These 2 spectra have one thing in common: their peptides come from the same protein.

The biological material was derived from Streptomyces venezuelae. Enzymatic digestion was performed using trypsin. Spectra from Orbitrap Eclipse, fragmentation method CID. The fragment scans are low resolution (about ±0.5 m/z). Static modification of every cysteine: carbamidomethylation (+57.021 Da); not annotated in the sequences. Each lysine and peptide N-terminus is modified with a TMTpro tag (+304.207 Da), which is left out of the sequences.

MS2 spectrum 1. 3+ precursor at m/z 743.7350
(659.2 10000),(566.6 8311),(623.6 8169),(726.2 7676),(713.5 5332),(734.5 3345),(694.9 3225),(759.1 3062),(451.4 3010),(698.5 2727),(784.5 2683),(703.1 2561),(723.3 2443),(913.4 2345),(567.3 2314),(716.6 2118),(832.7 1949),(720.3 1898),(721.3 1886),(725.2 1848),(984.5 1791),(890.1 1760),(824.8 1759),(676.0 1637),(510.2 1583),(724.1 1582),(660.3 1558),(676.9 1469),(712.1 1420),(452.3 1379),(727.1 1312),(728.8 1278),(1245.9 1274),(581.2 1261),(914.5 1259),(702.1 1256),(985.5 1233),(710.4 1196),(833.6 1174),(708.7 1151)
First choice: ADTQIGELIAEAM[Oxidation]DK
Posterior probability: 0.99
Peak assignments:
(659.2 10000) [b_10++],(566.6 8311) [y_2+],(623.6 8169) [b_9++],(726.2 7676) [none],(713.5 5332) [y_3+],(734.5 3345) [none],(694.9 3225) [none],(759.1 3062) [b_12++],(451.4 3010) [y_1+],(698.5 2727) [none],(784.5 2683) [y_4+],(703.1 2561) [none],(723.3 2443) [none],(913.4 2345) [y_5+],(567.3 2314) [none],(716.6 2118) [none],(832.7 1949) [b_13++],(720.3 1898) [b_4+],(721.3 1886) [none],(725.2 1848) [none],(984.5 1791) [y_6+],(890.1 1760) [b_14++],(824.8 1759) [none],(676.0 1637) [none],(510.2 1583) [b_7++],(724.1 1582) [none],(660.3 1558) [none],(676.9 1469) [none],(712.1 1420) [none],(452.3 1379) [none],(727.1 1312) [none],(728.8 1278) [none],(1245.9 1274) [b_9+],(581.2 1261) [none],(914.5 1259) [y_5+ isotope],(702.1 1256) [none],(985.5 1233) [y_6+ isotope],(710.4 1196) [none],(833.6 1174) [none],(708.7 1151) [none]

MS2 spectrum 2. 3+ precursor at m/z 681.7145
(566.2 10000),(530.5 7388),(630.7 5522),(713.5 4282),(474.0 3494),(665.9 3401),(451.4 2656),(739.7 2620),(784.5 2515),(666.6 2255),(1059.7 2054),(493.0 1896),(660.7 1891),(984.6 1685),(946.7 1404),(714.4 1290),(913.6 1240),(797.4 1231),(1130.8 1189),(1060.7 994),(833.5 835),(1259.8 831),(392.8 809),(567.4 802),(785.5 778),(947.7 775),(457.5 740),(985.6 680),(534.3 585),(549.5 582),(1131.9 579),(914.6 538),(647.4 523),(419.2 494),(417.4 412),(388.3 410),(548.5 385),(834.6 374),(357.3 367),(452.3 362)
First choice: TQIGELIAEAM[Oxidation]DK
Posterior probability: 0.99
Peak assignments:
(566.2 10000) [b_8++],(530.5 7388) [b_7++],(630.7 5522) [b_9++],(713.5 4282) [y_3+],(474.0 3494) [b_6++],(665.9 3401) [b_10++],(451.4 2656) [y_1+],(739.7 2620) [b_11++],(784.5 2515) [y_4+],(666.6 2255) [none],(1059.7 2054) [b_7+],(493.0 1896) [y_6++],(660.7 1891) [none],(984.6 1685) [y_6+],(946.7 1404) [b_6+],(714.4 1290) [y_3+ isotope],(913.6 1240) [y_5+],(797.4 1231) [b_12++],(1130.8 1189) [b_8+],(1060.7 994) [b_7+ isotope],(833.5 835) [b_5+],(1259.8 831) [b_9+],(392.8 809) [y_4++],(567.4 802) [none],(785.5 778) [y_4+ isotope],(947.7 775) [b_6+ isotope],(457.5 740) [y_5++],(985.6 680) [y_6+ isotope],(534.3 585) [b_2+],(549.5 582) [none],(1131.9 579) [b_8+ isotope],(914.6 538) [y_5+ isotope],(647.4 523) [b_3+],(419.2 494) [none],(417.4 412) [b_5++],(388.3 410) [none],(548.5 385) [y_2-H2O+],(834.6 374) [b_5+ isotope],(357.3 367) [y_3++],(452.3 362) [y_1+ isotope]

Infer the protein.
Chaperonin GroEL (groL, A0A5P2AT64).

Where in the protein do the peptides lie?
ADTQIGELIAEAMDK (152-166), TQIGELIAEAMDK (154-166).

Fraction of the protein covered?
Coverage: 15 of 542 residues, 3%.